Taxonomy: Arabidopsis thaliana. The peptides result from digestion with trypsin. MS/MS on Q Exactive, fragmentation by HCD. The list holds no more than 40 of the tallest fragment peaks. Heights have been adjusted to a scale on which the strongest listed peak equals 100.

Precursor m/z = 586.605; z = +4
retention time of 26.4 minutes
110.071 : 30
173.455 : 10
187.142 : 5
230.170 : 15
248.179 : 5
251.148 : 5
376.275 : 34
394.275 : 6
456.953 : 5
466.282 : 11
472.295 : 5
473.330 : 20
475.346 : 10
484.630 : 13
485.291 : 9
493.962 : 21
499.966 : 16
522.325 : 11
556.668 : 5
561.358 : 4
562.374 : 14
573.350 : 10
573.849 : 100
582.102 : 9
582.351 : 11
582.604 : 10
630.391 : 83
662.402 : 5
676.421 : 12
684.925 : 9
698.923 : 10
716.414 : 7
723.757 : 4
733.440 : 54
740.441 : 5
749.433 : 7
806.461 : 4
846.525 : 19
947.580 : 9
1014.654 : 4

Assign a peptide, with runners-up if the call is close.
  [TMT6plex]-SLK[TMT6plex]PFDLHTIGNSVK[TMT6plex]: near certain

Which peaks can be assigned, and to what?
110.071 -> immonium H; 230.170 -> whole tag; 251.148 -> int. LH; 376.275 -> y1; 394.275 -> b3 2+; 466.282 -> b8 3+; 475.346 -> y2; 499.966 -> b9 3+; 556.668 -> b11 3+; 562.374 -> y3; 573.849 -> b6 2+; 582.102 -> parent-H2O 4+; 582.351 -> parent-NH3 4+; 582.604 -> parent-NH3 4+ iso1; 630.391 -> b7 2+; 676.421 -> y4; 698.923 -> b8 2+; 716.414 -> y5-NH3; 733.440 -> y5; 740.441 -> b9-H2O 2+; 846.525 -> y6; 947.580 -> y7

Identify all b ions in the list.
b3, b6, b7, b8, b9 and b11.

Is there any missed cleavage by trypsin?
No missed sites.

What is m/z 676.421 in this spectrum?
The m/z 676.421 peak is y4, meaning the last 4 residues (NSVK), charge 1+.